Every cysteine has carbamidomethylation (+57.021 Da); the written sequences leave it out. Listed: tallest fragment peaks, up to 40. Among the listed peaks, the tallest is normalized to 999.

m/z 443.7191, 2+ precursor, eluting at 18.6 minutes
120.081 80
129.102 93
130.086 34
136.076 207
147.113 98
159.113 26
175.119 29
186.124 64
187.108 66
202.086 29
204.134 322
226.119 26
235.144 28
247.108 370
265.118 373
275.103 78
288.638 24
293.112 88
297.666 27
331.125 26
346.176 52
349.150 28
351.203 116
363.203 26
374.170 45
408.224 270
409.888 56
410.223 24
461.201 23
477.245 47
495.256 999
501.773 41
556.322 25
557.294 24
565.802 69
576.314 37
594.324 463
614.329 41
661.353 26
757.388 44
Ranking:
1) EYVSGFGK, very strong, 99%
PTMs: none
Matched intensity: 79%
Organism: Rattus norvegicus
Observed mass: 885.424 Da
Order not fixed by the main ion series: none
Labelled peaks: F immonium (120.081); y1-H2O (129.102); y1-NH3 (130.086); Y immonium (136.076); y1 (147.113); y2-H2O (186.124); y2-NH3 (187.108); y2 (204.134); a2 (265.118); b2-H2O (275.103); b2 (293.112); y6 2+ (297.666); internal SGFG (349.150); y3 (351.203); b3-H2O (374.170); y4 (408.224); b4-H2O (461.201); y5-H2O (477.245); y5 (495.256); y6-H2O (576.314); y6 (594.324); y7 (757.388)

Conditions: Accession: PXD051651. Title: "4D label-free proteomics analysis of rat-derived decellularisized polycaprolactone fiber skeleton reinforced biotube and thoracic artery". The sample analysed here came from Rattus norvegicus. Sample details: material: decellularized polycaprolactone fiber reinforced biotube. Enzyme: trypsin. Run on Orbitrap Fusion, fragmented with HCD.